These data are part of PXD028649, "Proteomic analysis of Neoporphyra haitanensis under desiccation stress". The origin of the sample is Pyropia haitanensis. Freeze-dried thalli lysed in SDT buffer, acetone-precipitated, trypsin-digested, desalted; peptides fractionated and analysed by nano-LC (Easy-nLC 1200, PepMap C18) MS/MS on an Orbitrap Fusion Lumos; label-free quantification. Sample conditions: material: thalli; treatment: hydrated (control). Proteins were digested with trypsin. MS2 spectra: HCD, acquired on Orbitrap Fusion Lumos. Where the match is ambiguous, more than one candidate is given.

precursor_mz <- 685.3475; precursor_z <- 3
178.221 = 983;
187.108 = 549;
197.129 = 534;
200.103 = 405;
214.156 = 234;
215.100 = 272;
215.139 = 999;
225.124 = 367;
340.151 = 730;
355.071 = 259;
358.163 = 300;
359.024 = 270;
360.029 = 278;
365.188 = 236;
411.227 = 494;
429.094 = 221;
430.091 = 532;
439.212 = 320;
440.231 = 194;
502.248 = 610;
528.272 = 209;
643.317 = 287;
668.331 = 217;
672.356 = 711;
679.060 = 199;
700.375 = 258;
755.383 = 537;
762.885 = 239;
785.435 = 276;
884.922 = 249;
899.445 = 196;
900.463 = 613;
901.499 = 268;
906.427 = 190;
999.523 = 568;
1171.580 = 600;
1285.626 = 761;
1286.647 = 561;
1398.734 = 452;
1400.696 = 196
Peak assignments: y3+ = 365.188, y4+ = 502.248, y6+ = 672.356, y7+ = 785.435, y8+ = 900.463, y9+ = 999.523, y11+ = 1171.580, y12+ = 1285.626, y12++ = 643.317, y13+ = 1398.734, b3+ = 358.163, b5+ = 528.272, y14-NH3++ = 755.383, b2-H2O+ = 225.124, b3-H2O+ = 340.151, b4-H2O+ = 439.212, a2+ = 215.139, internal-AQ = 200.103
Top hit: EIDVAQLNGDVDIAVHSMK
Probability: 99%
Next best: none close
Molecular formula: C87H144N24O31S | Monoisotopic mass: 2053.0150 Da | Error: +2.8 ppm | Bond coverage: 11 of 18 | Protein: Uncharacterized protein (I4F81_006802, A0ACC3C311) | Observed mass: 2053.021 Da | Order not shown by the fragments: E1-D3, V4-A5, G9-D10, A14-V15, S17-K19